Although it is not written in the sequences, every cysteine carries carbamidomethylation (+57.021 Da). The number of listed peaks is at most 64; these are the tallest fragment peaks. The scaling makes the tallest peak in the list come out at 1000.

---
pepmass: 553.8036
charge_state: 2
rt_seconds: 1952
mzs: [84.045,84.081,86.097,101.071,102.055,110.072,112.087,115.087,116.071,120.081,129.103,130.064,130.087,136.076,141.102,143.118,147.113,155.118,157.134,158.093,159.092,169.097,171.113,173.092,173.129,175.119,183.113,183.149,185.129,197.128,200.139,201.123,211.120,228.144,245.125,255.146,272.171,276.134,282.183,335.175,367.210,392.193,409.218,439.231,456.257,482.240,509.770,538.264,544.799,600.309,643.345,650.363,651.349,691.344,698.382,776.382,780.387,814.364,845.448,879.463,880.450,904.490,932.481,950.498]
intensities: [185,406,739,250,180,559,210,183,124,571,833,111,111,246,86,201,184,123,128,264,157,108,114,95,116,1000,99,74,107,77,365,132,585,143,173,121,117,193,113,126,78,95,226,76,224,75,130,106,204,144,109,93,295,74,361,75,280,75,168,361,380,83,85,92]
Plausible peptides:
1. ARVEIEFSR | near certain, 99%
Mods: none; Precursor error: +4.2 ppm; Share of listed intensity explained: 50%; Bonds covered: 7 of 8; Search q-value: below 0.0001
Identified fragments:
mz,ion
84.045,immonium E-H2O
86.097,immonium L/I
102.055,immonium E
112.087,immonium R-NH3
120.081,immonium F
158.093,y1-NH3
175.119,y1
211.120,b2-NH3
228.144,b2
245.125,y2-NH3
392.193,y3-NH3
409.218,y3
439.231,b4-NH3
456.257,b4
509.770,y8-NH3^2+
538.264,y4
544.799,precursor-H2O^2+
651.349,y5
698.382,b6
780.387,y6
845.448,b7
879.463,y7
904.490,a8
932.481,b8

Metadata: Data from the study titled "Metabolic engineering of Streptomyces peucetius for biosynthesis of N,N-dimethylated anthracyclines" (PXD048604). Taxon: Streptomyces peucetius subsp. caesius. enzyme=trypsin. MS2 spectra: HCD, acquired on Q Exactive HF.